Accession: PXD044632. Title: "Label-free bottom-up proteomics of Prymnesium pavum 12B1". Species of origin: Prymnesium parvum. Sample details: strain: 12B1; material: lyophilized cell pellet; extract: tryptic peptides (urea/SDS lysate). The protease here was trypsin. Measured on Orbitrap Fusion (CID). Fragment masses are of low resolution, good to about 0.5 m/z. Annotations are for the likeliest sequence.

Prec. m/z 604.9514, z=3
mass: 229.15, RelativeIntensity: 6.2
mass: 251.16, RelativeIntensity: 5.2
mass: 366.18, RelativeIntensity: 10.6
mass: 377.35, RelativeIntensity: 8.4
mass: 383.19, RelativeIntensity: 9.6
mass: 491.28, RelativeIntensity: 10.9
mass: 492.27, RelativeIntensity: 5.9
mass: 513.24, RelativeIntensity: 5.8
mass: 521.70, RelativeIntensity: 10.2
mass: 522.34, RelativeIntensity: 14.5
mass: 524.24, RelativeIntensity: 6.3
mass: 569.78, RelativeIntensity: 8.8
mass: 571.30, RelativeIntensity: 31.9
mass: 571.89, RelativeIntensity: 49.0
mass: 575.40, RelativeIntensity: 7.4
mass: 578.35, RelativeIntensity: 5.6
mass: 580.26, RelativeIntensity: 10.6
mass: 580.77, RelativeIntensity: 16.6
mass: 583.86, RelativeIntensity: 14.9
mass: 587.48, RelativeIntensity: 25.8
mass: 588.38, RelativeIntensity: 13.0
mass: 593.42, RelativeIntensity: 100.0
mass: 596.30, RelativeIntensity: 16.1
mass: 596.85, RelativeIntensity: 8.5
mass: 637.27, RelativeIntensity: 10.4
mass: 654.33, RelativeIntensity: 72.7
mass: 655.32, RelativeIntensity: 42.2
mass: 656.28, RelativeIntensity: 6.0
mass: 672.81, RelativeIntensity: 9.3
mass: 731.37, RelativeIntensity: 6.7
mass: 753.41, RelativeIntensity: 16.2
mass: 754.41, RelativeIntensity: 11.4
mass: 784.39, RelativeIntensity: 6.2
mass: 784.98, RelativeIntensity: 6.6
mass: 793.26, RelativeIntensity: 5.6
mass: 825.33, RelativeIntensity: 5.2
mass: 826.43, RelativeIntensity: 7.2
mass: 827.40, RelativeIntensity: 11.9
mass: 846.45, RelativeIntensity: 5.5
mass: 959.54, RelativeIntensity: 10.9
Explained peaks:
ion	m/z
b2	229.15
y3 or y6++	377.35
y4	491.28
b10-H2O++	521.70
b11-H2O++	571.30
b11++	580.77
y5-NH3	637.27
y5	654.33
y6	753.41
b9	959.54
Candidate peptides:
1. VETLNEADSTVYNTEK - 0.90
Modified residues: none
Molecular formula: C76H121N19O32
Theoretical neutral mass: 1811.8425 Da
Mass error: -5.6 ppm
Protein match: Uncharacterized protein (AB1Y20_008912, A0AB34K312)
Order taken from the database: V1-E2, T3-S9, N13-K16